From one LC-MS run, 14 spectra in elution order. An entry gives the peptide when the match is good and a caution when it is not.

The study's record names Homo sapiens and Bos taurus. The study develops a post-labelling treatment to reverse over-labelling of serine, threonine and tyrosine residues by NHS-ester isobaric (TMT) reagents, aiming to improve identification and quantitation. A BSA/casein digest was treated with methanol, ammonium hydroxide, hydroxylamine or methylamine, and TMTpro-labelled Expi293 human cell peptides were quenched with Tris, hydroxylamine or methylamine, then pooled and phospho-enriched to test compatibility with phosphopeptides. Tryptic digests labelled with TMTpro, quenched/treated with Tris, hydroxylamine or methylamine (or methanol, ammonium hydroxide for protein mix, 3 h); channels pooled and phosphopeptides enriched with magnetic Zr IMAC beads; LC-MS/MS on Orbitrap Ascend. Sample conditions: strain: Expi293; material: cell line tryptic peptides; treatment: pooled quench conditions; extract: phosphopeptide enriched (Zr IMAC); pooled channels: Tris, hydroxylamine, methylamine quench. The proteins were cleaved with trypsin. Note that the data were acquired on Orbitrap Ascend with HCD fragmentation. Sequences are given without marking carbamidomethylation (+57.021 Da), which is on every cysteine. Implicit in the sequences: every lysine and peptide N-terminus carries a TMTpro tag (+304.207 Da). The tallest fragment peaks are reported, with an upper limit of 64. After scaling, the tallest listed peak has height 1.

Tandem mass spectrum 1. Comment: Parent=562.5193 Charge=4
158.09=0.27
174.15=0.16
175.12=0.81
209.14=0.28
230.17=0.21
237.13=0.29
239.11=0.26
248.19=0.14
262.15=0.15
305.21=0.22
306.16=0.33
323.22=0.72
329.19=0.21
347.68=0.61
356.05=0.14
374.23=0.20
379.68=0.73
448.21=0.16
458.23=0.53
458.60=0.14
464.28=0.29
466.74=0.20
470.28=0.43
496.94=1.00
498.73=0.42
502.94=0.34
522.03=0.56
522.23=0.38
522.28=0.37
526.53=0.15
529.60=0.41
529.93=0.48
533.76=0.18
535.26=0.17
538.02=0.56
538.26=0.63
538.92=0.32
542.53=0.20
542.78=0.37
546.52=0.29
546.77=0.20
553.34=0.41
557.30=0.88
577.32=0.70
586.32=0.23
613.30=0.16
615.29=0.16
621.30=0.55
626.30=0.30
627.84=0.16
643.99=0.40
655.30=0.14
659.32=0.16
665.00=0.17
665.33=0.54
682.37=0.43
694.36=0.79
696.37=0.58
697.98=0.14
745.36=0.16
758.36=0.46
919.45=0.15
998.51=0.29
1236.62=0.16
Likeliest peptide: none found

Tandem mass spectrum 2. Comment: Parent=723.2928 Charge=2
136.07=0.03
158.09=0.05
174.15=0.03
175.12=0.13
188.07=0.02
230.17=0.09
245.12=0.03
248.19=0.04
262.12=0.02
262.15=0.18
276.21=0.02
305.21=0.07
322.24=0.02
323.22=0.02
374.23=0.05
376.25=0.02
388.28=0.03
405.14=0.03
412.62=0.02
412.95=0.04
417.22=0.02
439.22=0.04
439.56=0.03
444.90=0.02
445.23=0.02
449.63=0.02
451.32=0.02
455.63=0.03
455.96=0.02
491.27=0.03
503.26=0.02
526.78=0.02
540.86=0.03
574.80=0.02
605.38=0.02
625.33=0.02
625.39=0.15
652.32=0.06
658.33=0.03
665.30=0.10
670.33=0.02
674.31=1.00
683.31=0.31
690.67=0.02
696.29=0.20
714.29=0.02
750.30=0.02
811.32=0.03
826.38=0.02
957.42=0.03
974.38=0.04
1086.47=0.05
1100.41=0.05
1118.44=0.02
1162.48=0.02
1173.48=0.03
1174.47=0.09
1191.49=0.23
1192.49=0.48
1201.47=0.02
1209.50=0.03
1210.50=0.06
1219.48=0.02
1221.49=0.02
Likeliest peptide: S(ph)YDSSMESR
Conf.: 0.98
Elemental formula: C49[13C]7H90N13[15N]2O25PS
Calculated monoisotopic mass: 1444.5866 Da
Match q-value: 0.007
Peak identities:
136.07 → imm. Y
158.09 → y1-NH3
175.12 → y1
245.12 → y2-NH3
262.15 → y2
305.21 → tag ion
652.32 → b3-H3PO4
674.31 → parent-H3PO4 2+
696.29 → y6
714.29 → parent-H2O 2+
750.30 → b3
811.32 → y7
826.38 → b5-H3PO4
957.42 → b6-H3PO4
974.38 → y8
1086.47 → b7-H3PO4

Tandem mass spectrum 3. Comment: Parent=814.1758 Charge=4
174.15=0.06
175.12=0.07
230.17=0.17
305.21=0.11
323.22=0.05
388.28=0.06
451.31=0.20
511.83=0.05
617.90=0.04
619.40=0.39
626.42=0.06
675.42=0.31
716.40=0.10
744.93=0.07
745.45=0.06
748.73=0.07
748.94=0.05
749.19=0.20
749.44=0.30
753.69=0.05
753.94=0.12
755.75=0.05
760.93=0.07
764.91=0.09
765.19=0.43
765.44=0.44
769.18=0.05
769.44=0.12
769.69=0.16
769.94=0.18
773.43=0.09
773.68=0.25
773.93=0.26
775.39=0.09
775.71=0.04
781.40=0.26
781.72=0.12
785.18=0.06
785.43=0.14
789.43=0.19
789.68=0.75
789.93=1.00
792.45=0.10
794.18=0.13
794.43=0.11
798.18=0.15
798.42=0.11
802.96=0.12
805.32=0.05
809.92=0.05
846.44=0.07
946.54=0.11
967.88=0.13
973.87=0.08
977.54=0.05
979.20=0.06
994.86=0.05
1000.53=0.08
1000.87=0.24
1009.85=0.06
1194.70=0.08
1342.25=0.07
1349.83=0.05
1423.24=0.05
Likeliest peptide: none found

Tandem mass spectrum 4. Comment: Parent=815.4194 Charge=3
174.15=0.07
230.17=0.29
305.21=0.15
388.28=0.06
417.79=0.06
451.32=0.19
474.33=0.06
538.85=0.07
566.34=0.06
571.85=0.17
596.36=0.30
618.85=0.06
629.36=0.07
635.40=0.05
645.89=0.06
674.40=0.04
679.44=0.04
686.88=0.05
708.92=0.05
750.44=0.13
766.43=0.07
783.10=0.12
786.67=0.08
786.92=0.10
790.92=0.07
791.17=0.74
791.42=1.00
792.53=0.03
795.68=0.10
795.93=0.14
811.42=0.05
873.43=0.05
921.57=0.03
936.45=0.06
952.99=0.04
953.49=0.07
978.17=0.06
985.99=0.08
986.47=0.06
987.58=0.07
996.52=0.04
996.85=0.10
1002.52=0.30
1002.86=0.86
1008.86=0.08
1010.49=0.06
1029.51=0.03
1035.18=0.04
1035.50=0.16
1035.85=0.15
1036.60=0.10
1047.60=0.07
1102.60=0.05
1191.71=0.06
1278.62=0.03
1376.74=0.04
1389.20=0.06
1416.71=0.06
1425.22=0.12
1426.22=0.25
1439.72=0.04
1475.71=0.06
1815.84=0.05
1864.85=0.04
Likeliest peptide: S(ph)QPVSLPEELNRVRLS(ph)R
Conf.: 0.15
Close rivals: S(ph)QPVS(ph)LPEELNRVRLSR, probability 0.10; anything else, probability 0.75
Localization is not certain.
Peak identities (first sequence):
305.21 → tag ion
996.52 → b6

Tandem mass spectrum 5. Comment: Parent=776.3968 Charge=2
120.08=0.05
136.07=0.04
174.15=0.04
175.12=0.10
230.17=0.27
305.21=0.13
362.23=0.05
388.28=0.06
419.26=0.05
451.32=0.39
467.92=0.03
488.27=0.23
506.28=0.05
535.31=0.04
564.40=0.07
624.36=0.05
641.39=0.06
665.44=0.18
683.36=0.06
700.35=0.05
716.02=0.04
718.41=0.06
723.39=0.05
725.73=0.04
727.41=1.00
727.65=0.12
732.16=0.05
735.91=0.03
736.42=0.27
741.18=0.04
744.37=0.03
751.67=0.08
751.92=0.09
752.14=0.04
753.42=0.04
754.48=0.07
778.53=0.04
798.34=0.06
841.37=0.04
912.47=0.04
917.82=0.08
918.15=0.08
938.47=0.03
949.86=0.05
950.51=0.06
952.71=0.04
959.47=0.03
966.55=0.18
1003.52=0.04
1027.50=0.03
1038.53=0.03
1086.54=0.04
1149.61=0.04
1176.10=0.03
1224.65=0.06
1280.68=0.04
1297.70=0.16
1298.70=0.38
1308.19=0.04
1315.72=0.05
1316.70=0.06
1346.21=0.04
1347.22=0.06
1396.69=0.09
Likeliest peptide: GGS(ph)RGGMNK
Conf.: 0.55
Close rivals: anything else, probability 0.45
Peak identities:
305.21 → tag ion
362.23 → b1
419.26 → b2
451.32 → y1
488.27 → b3-H3PO4
727.41 → parent-H3PO4 2+
753.42 → y4
966.55 → y6
1003.52 → b8-H3PO4

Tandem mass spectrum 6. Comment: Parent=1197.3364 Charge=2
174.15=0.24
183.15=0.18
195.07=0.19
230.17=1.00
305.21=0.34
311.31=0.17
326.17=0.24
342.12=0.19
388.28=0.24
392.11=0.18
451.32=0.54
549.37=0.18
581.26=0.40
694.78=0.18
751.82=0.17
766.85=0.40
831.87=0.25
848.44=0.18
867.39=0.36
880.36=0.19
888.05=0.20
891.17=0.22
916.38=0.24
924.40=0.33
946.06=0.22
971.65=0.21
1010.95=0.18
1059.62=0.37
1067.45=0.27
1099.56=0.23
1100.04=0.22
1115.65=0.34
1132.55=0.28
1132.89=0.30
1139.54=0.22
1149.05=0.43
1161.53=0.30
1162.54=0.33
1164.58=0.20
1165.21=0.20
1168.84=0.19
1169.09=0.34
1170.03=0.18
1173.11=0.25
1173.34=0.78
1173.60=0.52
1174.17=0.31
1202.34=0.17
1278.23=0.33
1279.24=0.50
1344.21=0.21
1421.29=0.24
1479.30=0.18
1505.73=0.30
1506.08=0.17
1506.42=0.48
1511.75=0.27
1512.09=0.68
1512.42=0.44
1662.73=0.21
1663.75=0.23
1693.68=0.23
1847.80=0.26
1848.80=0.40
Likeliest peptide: not identified

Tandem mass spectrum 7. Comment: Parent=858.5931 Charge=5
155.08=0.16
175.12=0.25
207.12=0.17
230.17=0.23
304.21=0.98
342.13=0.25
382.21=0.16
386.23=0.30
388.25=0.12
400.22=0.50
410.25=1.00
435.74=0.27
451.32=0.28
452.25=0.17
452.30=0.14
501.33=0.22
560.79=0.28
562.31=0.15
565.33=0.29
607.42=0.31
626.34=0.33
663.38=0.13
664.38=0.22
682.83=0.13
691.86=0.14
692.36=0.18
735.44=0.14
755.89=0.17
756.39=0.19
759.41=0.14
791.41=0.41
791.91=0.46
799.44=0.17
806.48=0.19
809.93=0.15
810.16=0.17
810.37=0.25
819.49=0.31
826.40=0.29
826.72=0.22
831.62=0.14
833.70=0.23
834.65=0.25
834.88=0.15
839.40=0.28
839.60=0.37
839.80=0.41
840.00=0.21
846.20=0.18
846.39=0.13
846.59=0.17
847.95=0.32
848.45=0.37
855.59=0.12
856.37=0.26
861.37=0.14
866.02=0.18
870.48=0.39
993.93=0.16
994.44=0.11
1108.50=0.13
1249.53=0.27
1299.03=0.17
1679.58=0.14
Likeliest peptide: no confident match

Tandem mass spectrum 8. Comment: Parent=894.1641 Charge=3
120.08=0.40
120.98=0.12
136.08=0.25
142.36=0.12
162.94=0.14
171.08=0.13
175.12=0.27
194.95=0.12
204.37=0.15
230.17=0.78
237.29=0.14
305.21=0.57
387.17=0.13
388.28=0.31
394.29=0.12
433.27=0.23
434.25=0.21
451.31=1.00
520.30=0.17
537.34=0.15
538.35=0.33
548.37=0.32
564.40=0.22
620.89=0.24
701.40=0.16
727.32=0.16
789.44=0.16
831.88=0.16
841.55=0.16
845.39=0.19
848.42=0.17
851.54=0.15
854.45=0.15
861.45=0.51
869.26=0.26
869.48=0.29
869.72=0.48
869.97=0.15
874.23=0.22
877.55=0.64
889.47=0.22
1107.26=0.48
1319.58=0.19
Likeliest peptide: no peptide assigned

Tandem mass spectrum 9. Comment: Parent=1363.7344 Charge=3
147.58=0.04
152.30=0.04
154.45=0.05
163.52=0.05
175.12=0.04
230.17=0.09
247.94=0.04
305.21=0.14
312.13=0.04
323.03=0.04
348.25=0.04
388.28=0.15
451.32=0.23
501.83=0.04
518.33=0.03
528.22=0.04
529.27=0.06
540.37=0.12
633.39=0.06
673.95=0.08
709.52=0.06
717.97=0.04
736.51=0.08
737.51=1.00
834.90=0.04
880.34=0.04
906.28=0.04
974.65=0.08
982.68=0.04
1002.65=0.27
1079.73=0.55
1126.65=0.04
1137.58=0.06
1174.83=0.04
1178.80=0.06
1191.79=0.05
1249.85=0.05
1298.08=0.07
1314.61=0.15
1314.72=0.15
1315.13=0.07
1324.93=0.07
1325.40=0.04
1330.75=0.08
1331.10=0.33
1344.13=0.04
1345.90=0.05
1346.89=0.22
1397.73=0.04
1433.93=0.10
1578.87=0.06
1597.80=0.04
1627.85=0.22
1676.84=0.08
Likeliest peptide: no confident match

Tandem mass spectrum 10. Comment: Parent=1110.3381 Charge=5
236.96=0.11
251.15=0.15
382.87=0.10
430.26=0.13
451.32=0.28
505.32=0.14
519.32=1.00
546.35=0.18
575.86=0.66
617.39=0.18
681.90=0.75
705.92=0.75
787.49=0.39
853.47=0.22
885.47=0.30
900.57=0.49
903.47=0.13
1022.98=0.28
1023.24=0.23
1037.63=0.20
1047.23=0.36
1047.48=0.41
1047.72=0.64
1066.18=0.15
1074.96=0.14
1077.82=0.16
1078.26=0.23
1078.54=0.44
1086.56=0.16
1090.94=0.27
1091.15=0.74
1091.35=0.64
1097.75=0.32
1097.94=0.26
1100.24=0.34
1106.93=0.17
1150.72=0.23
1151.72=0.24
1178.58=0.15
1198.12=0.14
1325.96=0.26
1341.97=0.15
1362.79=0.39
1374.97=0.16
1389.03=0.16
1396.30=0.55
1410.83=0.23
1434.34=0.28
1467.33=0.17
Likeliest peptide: none found

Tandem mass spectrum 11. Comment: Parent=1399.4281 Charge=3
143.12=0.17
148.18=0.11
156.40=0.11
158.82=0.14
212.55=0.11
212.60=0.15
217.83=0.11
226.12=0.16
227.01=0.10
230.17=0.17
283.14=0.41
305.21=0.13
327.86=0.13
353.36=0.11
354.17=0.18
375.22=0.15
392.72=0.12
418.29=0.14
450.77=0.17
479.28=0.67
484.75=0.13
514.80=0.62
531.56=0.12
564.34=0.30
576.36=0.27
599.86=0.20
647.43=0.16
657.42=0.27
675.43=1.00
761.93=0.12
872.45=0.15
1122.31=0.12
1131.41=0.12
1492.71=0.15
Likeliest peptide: no reliable match

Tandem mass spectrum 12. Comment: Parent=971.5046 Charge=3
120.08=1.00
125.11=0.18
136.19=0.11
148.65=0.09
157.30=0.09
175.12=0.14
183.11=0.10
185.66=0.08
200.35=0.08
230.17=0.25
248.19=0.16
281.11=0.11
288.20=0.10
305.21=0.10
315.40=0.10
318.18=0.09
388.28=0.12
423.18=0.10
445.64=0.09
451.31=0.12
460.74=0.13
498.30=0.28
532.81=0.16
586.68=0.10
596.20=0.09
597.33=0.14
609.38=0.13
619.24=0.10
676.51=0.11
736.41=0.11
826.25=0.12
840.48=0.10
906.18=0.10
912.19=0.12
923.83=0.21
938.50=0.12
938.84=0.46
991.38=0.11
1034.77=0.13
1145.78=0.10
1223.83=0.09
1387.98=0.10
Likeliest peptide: unidentified

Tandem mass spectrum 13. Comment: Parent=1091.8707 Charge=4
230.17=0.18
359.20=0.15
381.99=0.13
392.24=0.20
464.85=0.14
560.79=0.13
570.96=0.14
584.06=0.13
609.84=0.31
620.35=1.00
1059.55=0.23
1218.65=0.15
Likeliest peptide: no confident match

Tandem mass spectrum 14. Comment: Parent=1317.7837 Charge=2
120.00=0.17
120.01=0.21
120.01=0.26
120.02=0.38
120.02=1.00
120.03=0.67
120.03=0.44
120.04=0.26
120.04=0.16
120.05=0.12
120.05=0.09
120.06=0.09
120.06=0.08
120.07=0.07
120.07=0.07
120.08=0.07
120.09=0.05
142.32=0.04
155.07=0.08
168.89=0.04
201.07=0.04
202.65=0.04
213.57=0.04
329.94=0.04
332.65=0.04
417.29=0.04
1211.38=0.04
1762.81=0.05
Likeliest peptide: no reliable match